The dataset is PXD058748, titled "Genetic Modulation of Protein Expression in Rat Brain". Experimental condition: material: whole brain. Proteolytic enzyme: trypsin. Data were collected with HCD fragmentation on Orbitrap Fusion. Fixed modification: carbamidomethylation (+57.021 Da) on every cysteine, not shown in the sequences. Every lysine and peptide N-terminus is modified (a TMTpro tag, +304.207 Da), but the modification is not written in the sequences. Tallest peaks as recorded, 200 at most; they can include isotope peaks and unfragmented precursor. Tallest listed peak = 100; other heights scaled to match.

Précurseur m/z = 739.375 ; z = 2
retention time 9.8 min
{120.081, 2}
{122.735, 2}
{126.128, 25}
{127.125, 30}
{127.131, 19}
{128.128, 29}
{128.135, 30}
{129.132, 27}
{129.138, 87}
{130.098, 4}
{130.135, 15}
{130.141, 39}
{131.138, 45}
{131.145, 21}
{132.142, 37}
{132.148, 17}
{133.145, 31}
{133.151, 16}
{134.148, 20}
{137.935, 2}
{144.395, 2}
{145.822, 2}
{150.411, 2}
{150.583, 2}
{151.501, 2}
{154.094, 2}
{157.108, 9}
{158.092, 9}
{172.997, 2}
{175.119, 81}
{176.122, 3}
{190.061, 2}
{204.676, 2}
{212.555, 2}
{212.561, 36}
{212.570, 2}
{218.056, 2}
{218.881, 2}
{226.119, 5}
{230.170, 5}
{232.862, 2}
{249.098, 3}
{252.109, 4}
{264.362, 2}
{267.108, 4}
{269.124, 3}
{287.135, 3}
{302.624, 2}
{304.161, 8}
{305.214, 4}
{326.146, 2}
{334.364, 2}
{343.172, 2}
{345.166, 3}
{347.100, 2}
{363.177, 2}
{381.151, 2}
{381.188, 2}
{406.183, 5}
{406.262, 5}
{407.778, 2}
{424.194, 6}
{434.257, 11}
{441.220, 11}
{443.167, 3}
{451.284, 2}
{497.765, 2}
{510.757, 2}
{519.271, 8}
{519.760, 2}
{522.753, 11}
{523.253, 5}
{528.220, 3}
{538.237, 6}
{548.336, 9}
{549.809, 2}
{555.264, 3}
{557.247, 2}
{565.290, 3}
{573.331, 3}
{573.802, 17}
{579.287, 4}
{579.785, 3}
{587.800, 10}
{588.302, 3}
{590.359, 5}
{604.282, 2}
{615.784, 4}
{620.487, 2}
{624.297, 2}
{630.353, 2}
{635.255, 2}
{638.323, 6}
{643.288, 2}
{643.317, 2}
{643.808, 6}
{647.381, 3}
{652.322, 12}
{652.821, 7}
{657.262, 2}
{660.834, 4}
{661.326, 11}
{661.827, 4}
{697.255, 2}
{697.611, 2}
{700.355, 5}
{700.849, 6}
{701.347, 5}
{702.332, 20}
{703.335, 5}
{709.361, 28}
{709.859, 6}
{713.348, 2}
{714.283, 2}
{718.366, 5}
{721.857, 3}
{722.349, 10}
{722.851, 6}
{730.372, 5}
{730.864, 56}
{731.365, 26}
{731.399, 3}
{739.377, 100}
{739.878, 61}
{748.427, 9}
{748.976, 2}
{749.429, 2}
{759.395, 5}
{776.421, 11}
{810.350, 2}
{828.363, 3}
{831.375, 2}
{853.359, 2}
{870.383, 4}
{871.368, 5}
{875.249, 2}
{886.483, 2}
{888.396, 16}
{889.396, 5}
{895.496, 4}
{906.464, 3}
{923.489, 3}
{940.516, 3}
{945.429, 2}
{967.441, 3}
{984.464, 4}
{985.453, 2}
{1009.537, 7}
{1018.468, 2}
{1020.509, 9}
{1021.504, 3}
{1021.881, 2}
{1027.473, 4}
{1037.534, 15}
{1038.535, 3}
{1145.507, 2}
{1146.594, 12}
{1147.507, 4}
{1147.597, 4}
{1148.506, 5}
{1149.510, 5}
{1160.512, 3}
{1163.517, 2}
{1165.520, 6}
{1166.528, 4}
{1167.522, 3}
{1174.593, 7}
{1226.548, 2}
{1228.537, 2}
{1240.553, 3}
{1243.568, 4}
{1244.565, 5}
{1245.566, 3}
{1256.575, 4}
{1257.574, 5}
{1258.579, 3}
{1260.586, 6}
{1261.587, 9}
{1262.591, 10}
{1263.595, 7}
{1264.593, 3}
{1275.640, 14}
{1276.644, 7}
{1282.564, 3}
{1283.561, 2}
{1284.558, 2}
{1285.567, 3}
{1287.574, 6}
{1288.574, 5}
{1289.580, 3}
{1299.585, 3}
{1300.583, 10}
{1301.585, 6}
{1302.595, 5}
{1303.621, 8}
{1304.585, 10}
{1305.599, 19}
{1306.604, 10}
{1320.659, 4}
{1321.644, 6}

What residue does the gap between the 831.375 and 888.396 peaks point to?
The gap equals 57.021 and corresponds to glycine (G), which has a residue mass of 57.021.

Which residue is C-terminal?
Residue: arginine (R).

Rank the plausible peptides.
ERGEFNHER
Probability: 99%
Other candidates: none close

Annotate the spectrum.
120.081 [imm F]; 126.128 [reporter]; 127.125 [reporter]; 127.131 [reporter]; 128.128 [reporter]; 128.135 [reporter]; 129.132 [reporter]; 129.138 [reporter]; 130.135 [reporter]; 130.141 [reporter]; 131.138 [reporter]; 131.145 [reporter]; 132.142 [reporter]; 132.148 [reporter]; 133.145 [reporter]; 133.151 [reporter]; 134.148 [reporter]; 157.108 [y1-H2O]; 158.092 [y1-NH3]; 175.119 [y1]; 176.122 [y1 isotope]; 249.098 [HE-H2O internal]; 252.109 [NH internal]; 267.108 [HE internal]; 287.135 [y2-NH3]; 304.161 [y2]; 305.214 [whole tag]; 343.172 [RGE internal]; 381.151 [NHE internal]; 406.262 [a1]; 424.194 [y3-NH3]; 434.257 [b1]; 441.220 [y3]; 510.757 [b6-NH3^2+]; 519.271 [b6^2+]; 522.753 [y8^2+]; 523.253 [y8^2+ isotope]; 528.220 [EFNH internal]; 538.237 [y4-NH3]; 555.264 [y4]; 573.331 [b2-NH3]; 579.287 [b7-NH3^2+]; 579.785 [b7-NH3^2+ isotope]; 587.800 [b7^2+]; 588.302 [b7^2+ isotope]; 590.359 [b2]; 630.353 [b3-NH3]; 643.317 [b8-H2O^2+]; 643.808 [b8-NH3^2+]; 647.381 [b3]; 652.322 [b8^2+]; 652.821 [b8^2+ isotope]; 702.332 [y5]; 703.335 [y5 isotope]; 730.372 [prec-H2O^2+]; 730.864 [prec-NH3^2+]; 731.365 [prec-NH3^2+ isotope]; 739.377 [prec^2+]; 739.878 [prec^2+ isotope]; 748.427 [a4]; 749.429 [a4 isotope]; 759.395 [b4-NH3]; 776.421 [b4]; 831.375 [y6]; 870.383 [y7-H2O]; 871.368 [y7-NH3]; 888.396 [y7]; 889.396 [y7 isotope]; 895.496 [a5]; 906.464 [b5-NH3]; 923.489 [b5]; 1009.537 [a6]; 1020.509 [b6-NH3]; 1021.504 [b6-NH3 isotope]; 1027.473 [y8-NH3]; 1037.534 [b6]; 1038.535 [b6 isotope]; 1146.594 [a7]; 1147.597 [a7 isotope]; 1174.593 [b7]

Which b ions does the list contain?
b1, b2, b3, b4, b5, b6, b7 and b8.

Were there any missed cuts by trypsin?
The enzyme failed to cut after R2, giving a count of 1.

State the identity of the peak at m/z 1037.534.
The peak at m/z 1037.534 comes from b6, that is, the first 6 residues (ERGEFN), charge 1+.

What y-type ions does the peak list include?
y1, y2, y3, y4, y5, y6, y7 and y8.